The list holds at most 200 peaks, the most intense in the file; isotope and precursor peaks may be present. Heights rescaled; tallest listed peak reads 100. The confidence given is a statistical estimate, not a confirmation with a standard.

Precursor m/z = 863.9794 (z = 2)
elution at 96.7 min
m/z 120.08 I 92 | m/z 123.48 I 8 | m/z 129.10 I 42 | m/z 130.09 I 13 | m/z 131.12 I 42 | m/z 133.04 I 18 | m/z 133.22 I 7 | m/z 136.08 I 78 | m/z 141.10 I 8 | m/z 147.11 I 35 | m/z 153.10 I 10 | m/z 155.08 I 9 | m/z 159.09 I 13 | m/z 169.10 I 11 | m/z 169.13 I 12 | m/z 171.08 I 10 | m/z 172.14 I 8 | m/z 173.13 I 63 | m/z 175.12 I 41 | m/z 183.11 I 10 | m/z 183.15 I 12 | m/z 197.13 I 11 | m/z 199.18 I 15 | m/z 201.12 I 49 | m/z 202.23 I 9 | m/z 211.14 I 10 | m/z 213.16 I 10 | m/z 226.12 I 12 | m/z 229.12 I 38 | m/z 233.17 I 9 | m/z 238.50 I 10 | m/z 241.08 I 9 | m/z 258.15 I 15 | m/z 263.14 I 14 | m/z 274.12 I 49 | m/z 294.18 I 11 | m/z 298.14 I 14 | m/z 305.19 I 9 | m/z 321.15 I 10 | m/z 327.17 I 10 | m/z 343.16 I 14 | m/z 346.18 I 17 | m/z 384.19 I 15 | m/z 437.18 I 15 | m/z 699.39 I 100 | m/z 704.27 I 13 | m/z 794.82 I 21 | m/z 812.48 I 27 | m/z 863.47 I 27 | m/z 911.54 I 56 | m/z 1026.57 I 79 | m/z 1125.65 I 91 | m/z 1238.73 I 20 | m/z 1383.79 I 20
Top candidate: TVGSGSLVDVLPWLQR [secure]
Calculated monoisotopic mass: 1725.9414 Da
Precursor error: +1.7 ppm
Backbone bonds with an ion: 9 of 15
Observed mass: 1725.944 Da
Labelled peaks: {"699.39": "y5", "1125.65": "y9", "1026.57": "y8", "173.13": "a2", "911.54": "y7", "201.12": "b2", "175.12": "y1", "812.48": "y6", "1238.73": "y10", "258.15": "b3", "384.19": "b5-18", "159.09": "imm(W)", "183.15": "internal-LP-28", "327.17": "b4-18", "183.11": "b2-18", "211.14": "internal-LP", "213.16": "internal-LV"}

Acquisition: Sample: Ovis aries. Conditions of this sample: material: primary lymphatic muscle cells (cultured); medium: DMEM high glucose with 10% fetal bovine serum; pooling: cells pooled from three sheep by leg of origin. Cleaved with trypsin. Data were collected on Q Exactive.